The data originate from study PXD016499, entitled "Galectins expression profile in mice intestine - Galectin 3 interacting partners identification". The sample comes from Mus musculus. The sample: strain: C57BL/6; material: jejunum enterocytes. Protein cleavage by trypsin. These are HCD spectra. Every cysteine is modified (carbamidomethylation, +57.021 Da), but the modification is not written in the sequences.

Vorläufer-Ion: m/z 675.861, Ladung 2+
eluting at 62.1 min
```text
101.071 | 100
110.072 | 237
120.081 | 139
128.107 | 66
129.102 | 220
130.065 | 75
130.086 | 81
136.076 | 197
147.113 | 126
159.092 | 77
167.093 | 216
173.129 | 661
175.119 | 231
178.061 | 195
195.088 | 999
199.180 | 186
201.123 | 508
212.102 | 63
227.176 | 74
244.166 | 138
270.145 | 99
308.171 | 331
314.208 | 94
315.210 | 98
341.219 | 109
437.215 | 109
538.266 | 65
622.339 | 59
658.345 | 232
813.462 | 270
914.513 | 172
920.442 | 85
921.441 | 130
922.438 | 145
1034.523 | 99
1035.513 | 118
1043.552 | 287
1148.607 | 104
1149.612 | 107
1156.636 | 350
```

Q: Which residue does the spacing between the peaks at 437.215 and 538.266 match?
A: gap=101.051; residue=threonine (T); residue mass=101.048

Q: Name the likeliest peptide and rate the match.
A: GHLETPIWIER (99%)

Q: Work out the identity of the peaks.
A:
- 110.072: imm. H
- 159.092: imm. W
- 167.093: a2
- 175.119: y1
- 195.088: b2
- 308.171: b3
- 437.215: b4
- 538.266: b5
- 813.462: y6
- 914.513: y7
- 1043.552: y8
- 1156.636: y9

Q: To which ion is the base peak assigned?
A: m/z 195.088 is identified as b2, representing the first 2 residues (GH), charge 1+.

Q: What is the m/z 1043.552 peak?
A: The signal at m/z 1043.552 corresponds to y8, namely the last 8 residues (ETPIWIER), charge 1+.

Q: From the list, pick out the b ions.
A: b2, b3, b4 and b5.